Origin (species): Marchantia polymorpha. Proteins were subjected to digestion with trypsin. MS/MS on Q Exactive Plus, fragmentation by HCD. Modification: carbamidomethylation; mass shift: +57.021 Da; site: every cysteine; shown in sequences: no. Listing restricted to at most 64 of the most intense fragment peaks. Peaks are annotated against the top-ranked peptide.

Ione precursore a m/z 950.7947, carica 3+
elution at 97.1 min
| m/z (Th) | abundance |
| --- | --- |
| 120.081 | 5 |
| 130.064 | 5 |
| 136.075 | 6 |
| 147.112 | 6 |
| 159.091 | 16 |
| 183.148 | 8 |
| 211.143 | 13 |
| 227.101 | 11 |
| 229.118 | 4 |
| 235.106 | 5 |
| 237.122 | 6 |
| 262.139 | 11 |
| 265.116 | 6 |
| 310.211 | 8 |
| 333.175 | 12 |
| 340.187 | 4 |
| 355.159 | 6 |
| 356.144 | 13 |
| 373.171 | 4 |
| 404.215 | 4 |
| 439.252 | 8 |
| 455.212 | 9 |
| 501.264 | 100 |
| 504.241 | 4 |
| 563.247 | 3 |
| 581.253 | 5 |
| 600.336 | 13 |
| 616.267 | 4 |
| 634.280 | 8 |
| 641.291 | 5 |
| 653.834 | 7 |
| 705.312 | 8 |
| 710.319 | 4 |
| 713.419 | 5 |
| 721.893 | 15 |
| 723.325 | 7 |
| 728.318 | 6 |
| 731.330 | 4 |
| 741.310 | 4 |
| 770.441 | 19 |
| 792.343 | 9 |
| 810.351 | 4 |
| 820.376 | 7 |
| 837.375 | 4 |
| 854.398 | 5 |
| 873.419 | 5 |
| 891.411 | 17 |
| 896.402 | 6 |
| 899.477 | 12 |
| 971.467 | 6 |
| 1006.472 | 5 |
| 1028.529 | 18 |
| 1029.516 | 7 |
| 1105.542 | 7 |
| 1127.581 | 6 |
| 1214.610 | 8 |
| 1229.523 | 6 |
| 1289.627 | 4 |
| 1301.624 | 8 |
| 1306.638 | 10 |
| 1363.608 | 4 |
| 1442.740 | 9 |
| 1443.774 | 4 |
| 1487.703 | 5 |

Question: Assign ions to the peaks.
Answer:
- y1, 147.112
- y2, 262.139
- y3, 333.175
- y4, 404.215
- y5, 501.264
- y6, 600.336
- y7, 713.419
- y8, 770.441
- y9, 899.477
- y10, 1028.529
- y11, 1127.581
- y12, 1214.610
- y14, 1487.703
- y18^2, 971.467
- b2, 265.116
- b6, 581.253
- b8, 723.325
- b9, 810.351
- b11, 1006.472
- b14, 1363.608
- b6-H2O, 563.247
- b7-H2O, 634.280
- b8-H2O, 705.312
- b9-H2O, 792.343
- b10-H2O, 891.411
- a2, 237.122
- internal-PE, 227.101
- internal-EV, 229.118
- internal-YA, 235.106
- internal-LVP, 310.211
- internal-PAAD, 355.159
- internal-PEE, 356.144
- internal-VPEE, 455.212
- internal-PEEVW, 641.291
- internal-PEEVWS, 728.318
- Imm-Y, 136.075
- Imm-W, 159.091

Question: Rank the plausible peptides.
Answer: TYASSAAASVPEEVWSSVEEGLVPAADK
Conf.: confident
Also possible: n/a

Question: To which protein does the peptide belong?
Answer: Trafficking protein particle complex subunit 8 (Mp_6g07480, A0AAF6BPJ2), residues 614 to 641; it is shared, with other genes numbering 1.

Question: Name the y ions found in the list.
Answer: y1, y2, y3, y4, y5, y6, y7, y8, y9, y10, y11, y12, y14 and y18.

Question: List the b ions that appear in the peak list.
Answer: b2, b6, b8, b9, b11 and b14.

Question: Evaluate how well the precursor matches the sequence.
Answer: Against the calculated m/z of 950.7942, the error is +0.6 ppm.